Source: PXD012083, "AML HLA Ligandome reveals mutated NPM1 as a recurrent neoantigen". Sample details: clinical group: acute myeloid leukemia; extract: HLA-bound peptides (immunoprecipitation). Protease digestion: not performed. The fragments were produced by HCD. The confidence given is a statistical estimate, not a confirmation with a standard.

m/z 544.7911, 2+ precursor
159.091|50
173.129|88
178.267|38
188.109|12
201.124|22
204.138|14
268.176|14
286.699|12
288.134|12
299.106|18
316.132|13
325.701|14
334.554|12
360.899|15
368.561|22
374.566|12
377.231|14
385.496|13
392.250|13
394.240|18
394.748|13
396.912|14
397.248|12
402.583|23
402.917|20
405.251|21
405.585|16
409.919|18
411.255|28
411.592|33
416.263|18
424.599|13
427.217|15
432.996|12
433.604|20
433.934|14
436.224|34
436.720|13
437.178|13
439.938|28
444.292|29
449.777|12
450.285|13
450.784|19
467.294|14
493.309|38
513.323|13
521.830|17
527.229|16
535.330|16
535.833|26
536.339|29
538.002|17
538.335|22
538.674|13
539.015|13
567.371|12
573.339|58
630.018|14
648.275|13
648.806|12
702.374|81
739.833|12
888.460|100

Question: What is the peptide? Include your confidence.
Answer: SIWEEVVAR
Confidence in the match: high, 98%

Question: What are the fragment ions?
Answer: y4 444.292, y5 +E 573.339, y6 +E 702.374, y7 +W 888.460, b2 +SI 201.124, y7-NH3(2+) 436.224, a2 173.129, W immonium 159.091

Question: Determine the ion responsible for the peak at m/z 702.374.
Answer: Peak at m/z 702.374, assigned y6: the last 6 residues (EEVVAR), charge 1+.

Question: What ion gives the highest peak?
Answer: The ion observed at m/z 888.460 is y7. It represents the last 7 residues (WEEVVAR), charge 1+.

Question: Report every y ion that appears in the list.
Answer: y4, y5, y6 and y7.

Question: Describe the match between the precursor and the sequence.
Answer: The calculated m/z comes out at 544.7904, for an error of +1.3 ppm.